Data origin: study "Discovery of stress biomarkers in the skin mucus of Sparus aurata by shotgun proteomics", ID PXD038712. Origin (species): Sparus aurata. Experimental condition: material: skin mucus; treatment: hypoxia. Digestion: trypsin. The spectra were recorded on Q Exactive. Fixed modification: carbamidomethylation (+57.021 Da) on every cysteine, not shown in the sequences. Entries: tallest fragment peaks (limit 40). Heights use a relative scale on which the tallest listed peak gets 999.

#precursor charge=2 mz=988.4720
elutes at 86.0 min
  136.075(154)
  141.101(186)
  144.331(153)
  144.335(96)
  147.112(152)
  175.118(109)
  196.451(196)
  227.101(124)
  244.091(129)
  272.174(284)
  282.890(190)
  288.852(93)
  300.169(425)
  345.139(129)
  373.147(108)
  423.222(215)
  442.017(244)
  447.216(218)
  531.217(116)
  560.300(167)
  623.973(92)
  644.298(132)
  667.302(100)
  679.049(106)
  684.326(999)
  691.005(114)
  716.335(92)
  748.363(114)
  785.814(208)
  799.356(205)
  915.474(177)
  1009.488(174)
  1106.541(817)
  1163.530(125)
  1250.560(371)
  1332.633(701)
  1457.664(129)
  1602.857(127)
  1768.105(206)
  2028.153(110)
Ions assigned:
- 147.112: y1
- 684.326: y6
- 799.356: y7
- 1009.488: y9
- 1106.541: y10
- 1332.633: y12
- 300.169: b2
- 644.298: b5
- 667.302: y6-NH3
- 272.174: a2
- 227.101: int(PE)
- 244.091: int(DQ)
- 345.139: int(TDQ)
- 423.222: int(PPID)
- 531.217: int(WTDQ)
Shortlist: {"IWTDQPEPPIDPNNPDK": "fairly high, 90%"}
Modified residues: none
Theoretical neutral mass: 1974.9323 Da
Error: -1.5 ppm
Share of listed intensity explained: 55%
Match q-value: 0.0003